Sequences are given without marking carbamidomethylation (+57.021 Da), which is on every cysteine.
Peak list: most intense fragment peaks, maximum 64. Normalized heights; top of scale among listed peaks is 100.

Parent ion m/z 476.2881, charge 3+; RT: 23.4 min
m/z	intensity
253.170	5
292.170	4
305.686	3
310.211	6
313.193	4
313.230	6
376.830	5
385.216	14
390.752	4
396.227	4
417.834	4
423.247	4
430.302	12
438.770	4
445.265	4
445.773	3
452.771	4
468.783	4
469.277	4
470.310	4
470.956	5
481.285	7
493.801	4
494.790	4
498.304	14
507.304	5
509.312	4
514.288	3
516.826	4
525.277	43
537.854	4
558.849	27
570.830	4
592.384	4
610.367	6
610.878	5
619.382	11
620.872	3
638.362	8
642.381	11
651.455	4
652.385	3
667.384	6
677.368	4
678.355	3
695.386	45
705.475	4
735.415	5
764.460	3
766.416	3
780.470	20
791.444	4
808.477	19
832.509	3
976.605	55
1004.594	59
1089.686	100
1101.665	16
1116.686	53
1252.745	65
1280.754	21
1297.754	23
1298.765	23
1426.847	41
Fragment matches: y5 = 619.382, y7 +GR = 832.509, b3 +IRD = 385.216, b4 +I = 498.304, b6 +PG = 652.385, b7 +R = 808.477, b9 +PV = 1004.594, b11 +IY = 1280.754, y10-NH3^2 = 570.830, b2-NH3 = 253.170, b4-NH3 = 481.285, b7-NH3 = 791.444, b7-NH3^2 = 396.227, b9-H2O^2 = 493.801, a4 = 470.310, a9 = 976.605, parent = 1426.847, int(PVI) = 310.211, int(PGRPV) = 507.304
Shortlist:
* IRDIPGRPVIYK (99%)
Elemental formula: C66H111N19O16
Calculated mass: 1425.8456 Da
Share of listed intensity explained: 33%
Organism: Caulobacter vibrioides
Residues whose order the peaks leave open: I1-D3, P8-V9, I10-Y11

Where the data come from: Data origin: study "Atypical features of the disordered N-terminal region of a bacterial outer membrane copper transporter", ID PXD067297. Sample organism: Caulobacter vibrioides NA1000. The sample: strain: NA1000; medium: PYE. The peptides come from proteins digested with trypsin. MS used: timsTOF Pro.